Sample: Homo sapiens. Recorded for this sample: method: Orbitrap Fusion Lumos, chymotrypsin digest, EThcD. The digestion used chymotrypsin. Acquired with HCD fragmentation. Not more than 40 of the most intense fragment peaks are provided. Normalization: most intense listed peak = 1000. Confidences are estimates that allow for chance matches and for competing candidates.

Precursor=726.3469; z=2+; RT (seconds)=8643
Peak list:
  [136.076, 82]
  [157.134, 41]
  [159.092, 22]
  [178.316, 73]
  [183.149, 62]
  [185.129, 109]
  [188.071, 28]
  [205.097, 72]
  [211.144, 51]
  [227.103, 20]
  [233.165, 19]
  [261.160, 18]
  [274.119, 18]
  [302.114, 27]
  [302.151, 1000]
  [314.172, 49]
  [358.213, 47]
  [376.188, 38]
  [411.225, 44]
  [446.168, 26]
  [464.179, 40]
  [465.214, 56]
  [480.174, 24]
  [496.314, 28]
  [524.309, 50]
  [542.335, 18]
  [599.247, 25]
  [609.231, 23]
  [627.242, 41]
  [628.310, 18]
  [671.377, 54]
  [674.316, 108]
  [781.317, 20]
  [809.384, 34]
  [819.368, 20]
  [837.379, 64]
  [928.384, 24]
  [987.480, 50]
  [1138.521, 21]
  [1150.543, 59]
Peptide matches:
* LAEPIFGSGDYPW (prob. 0.99)
Elemental formula: C70H94N14O20
Calculated mass: 1450.6769 Da
Intensity explained: 76%
Bond coverage: 8 of 12
Protein match: Klotho (KL, Q9UEF7)
Organism: Homo sapiens
Stretches of unproven order: L1-A2, G7-D10
Interpreted peaks:
  302.151 y2
  185.129 b2
  136.076 Y immonium
  205.097 y1
  183.149 int. PI-CO
  1150.543 b11
  465.214 y3
  671.377 b6
  211.144 int. PI
  987.480 b10
  524.309 b5
  314.172 b3
  358.213 int. PIF
  411.225 b4
  157.134 a2
  496.314 a5
  928.384 y8
  159.092 W immonium
  1138.521 y10
  227.103 int. EP
  781.317 y7
  233.165 int. IF-CO
  261.160 int. IF